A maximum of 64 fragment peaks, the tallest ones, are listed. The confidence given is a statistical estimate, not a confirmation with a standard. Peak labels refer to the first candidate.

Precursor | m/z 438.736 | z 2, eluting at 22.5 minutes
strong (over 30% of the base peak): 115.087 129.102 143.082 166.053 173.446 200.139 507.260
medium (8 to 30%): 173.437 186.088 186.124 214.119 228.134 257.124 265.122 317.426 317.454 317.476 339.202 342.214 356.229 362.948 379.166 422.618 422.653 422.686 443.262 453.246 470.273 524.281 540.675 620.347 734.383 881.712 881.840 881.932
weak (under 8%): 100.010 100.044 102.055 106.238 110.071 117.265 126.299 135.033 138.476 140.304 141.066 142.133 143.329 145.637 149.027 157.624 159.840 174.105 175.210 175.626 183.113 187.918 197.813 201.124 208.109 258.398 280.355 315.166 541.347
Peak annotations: 166.053 is y1, 265.122 is y2, 379.166 is y3, 507.260 is y4, 620.347 is y5, 734.383 is y6, 143.082 is b2, 257.124 is b3, 102.055 is y1-CH4SO, 201.124 is y2-CH4SO, 315.166 is y3-CH4SO, 443.262 is y4-CH4SO, 115.087 is a2, 342.214 is int. KNV, 356.229 is int. NLK, 470.273 is int. NLKN
Likeliest peptide: AANLKNVM(+15.99) - 99%
Formula: C36H65N11O12S; Theoretical neutral mass: 875.4535 Da; Share of listed intensity explained: 47%; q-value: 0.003; Protein: E3 ubiquitin-protein ligase UBR5 (UBR5, O95071); Protein's organism: Homo sapiens; Order not fixed by the main ion series: none

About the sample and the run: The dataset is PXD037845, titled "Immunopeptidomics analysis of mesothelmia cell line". The sample analysed here came from Homo sapiens. The peptides under study were measured in the absence of a protease digestion step. The instrument was Orbitrap Fusion.